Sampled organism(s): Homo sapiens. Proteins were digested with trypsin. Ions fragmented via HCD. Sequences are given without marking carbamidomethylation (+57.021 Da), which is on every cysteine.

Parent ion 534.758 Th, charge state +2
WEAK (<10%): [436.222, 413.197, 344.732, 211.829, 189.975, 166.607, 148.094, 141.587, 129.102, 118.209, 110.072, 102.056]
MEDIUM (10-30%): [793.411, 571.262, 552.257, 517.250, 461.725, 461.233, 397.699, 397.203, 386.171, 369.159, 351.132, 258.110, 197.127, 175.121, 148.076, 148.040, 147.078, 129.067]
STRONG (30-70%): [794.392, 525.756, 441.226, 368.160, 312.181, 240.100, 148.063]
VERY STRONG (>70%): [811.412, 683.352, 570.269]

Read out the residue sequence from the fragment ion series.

A precursor at m/z 534.758 with charge 2+ means a neutral mass of 1067.501 Da.

y ions, from the C-terminus, starting at water plus a proton (19.018):
y1 175.121: +156.103 = R
y2 312.181: +137.060 = H
y3 441.226: +129.045 = E
y4 570.269: +129.043 = E
y5 683.352: +113.083 = L/I
y6 811.412: +128.060 = Q
Between the last y ion and the whole peptide (MH+): 257.10 = a gap that could be A + W, or C(+57.02) + P, or E + Q

b series read N-terminus first; origin at a proton (1.007):
b2 258.110: +257.103 = a gap that could be A + W, or C(+57.02) + P, or E + Q
b3 386.171: +128.061 = Q

These singly charged ions give only part of the sequence: [257.103 Da]QLEEHR. L is written for L/I.

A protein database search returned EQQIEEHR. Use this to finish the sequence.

EQ accounts for the 257.103 gap (calc. 257.101).
Whole peptide: calculated 1067.500 Da, measured 1067.501.

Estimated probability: 0.99
Explained peaks: 175.121 y1, 312.181 y2, 441.226 y3, 570.269 y4, 683.352 y5, 811.412 y6, 258.110 b2, 386.171 b3, 552.257 y4-H2O, 794.392 y6-NH3, 397.203 y6-H2O(2+), 397.699 y6-NH3(2+), 461.233 y7-H2O(2+), 461.725 y7-NH3(2+), 240.100 b2-H2O, 368.160 b3-H2O, 102.056 a1, 525.756 prec-H2O(2+), 110.072 H immonium